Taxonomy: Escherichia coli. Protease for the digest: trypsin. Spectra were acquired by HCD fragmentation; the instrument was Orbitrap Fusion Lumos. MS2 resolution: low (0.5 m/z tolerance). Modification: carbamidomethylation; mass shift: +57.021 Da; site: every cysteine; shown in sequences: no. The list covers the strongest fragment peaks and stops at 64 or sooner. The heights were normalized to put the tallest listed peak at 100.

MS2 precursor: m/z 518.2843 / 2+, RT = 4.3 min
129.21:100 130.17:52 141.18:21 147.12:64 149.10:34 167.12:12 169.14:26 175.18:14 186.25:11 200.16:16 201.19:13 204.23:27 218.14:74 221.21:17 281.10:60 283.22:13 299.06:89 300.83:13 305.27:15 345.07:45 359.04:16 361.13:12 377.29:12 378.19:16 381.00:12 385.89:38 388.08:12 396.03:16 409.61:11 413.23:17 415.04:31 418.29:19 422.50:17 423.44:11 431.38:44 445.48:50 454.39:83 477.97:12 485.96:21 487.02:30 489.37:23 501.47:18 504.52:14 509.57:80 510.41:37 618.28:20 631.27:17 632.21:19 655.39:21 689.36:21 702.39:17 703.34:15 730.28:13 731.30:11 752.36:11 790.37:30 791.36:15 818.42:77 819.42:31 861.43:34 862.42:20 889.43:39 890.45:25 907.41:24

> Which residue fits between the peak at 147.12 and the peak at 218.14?
Difference 71.02, in line with alanine (A) (residue mass 71.04).

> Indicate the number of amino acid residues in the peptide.
Residues: 9.

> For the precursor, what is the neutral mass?
1034.554 Da, which is the difference m/z − 1.00728 multiplied by 2.

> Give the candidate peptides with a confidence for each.
RGFKEAEAK
Conf.: 99%
Other possibilities: nothing close

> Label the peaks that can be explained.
[(147.12, "y1"), (218.14, "y2"), (418.29, "y4"), (361.13, "b3"), (489.37, "b4"), (618.28, "b5"), (689.36, "b6"), (818.42, "b7"), (889.43, "b8"), (200.16, "y2-H2O"), (129.21, "a1"), (186.25, "a2"), (509.57, "parent-H2O++"), (819.42, "b7 isotope"), (890.45, "b8 isotope")]

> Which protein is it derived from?
Serine hydroxymethyltransferase (glyA, P0A825), residues 372 to 380.

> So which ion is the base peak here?
The ion observed at m/z 129.21 is a1. It represents the first residue (R), charge 1+, minus CO.

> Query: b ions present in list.
b3, b4, b5, b6, b7 and b8.